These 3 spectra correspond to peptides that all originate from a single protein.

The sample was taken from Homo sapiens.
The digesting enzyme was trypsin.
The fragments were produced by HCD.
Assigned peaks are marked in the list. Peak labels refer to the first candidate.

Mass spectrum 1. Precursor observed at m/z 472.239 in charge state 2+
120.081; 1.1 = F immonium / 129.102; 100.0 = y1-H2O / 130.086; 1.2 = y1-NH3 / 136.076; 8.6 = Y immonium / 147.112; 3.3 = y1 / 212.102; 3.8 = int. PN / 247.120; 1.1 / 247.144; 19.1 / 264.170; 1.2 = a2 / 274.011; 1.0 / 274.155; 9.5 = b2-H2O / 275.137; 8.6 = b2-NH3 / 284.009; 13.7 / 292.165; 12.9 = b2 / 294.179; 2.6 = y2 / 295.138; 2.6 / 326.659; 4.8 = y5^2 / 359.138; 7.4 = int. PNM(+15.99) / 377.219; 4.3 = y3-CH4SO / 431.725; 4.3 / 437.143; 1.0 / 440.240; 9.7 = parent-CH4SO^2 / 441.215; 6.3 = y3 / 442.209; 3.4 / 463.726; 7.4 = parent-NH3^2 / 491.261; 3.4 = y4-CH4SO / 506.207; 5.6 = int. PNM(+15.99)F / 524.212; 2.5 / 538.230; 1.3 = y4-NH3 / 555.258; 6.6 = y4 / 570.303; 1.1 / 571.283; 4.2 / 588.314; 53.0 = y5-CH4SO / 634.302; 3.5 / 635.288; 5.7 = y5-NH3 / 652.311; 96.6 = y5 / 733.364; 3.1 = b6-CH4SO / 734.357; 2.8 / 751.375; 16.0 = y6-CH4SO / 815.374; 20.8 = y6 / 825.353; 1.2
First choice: KYPNM(+15.99)FK
Confidence: almost certain

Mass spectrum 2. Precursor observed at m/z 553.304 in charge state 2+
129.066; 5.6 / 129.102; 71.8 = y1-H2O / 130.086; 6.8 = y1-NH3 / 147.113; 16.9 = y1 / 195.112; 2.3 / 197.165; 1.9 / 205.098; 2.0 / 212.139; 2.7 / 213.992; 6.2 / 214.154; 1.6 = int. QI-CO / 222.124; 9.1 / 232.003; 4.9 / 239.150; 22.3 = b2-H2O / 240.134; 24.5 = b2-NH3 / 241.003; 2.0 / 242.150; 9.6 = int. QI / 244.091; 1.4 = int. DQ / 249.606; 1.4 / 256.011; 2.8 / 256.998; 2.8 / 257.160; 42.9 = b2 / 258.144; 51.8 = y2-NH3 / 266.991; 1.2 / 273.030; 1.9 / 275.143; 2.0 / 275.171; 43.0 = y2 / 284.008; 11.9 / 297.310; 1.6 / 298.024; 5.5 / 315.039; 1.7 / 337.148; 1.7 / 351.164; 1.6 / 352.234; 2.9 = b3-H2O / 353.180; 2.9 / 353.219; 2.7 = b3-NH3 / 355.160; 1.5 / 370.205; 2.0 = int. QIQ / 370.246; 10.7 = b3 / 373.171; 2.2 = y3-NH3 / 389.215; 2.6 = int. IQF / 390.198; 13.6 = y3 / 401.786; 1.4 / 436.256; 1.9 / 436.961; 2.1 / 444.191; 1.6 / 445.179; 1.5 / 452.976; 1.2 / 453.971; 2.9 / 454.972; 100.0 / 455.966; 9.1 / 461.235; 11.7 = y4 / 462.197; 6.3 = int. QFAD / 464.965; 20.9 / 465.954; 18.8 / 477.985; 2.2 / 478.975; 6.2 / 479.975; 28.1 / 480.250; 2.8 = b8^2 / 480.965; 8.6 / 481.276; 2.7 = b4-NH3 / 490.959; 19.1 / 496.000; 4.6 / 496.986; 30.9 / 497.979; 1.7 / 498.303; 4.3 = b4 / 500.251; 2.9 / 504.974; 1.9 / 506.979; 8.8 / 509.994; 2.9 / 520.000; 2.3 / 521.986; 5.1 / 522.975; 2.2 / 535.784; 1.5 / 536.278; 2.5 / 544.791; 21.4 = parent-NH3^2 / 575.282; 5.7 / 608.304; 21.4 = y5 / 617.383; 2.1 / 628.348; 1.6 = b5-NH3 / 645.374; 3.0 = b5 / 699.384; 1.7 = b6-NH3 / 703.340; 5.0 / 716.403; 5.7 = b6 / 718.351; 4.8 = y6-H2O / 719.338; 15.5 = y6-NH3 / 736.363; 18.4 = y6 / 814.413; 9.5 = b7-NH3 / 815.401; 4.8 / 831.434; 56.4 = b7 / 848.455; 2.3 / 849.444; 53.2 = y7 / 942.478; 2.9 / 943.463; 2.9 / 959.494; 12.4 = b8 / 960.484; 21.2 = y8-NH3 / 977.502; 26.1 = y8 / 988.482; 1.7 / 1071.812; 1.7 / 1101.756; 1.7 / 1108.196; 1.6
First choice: KQIQFADQK
Confidence: almost certain

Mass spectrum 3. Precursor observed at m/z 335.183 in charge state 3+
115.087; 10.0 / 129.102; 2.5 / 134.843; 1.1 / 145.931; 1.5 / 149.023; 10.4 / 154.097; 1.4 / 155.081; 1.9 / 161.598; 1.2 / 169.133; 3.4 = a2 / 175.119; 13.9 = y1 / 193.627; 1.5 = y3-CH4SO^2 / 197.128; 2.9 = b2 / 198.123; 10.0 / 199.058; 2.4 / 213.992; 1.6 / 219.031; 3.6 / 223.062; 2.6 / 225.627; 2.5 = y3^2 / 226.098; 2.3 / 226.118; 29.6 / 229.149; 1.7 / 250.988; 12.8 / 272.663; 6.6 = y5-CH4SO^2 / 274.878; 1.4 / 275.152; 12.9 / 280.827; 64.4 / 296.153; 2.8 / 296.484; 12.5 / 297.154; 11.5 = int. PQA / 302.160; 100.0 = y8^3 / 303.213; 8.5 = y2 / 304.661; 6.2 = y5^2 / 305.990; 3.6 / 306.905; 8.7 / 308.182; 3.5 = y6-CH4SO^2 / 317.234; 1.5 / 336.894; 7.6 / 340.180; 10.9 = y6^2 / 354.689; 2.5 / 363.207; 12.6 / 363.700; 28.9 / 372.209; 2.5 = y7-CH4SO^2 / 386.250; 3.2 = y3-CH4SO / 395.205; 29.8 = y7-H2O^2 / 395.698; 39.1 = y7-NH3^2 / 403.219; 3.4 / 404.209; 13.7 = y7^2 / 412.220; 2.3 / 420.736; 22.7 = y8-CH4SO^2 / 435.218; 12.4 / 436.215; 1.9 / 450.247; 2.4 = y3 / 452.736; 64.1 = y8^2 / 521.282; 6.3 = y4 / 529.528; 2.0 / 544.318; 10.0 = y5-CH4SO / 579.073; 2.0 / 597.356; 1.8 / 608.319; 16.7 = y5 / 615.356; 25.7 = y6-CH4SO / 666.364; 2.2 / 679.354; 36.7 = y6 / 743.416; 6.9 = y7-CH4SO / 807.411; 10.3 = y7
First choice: VPQASAM(+15.99)KR
Confidence: almost certain

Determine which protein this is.
Adenosylhomocysteinase 3 (AHCYL2, Q96HN2).

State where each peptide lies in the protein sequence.
VPQASAMKR (80-88), KQIQFADQK (121-129), KYPNMFK (321-327).

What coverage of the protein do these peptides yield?
Coverage = 25/611 residues = 4%.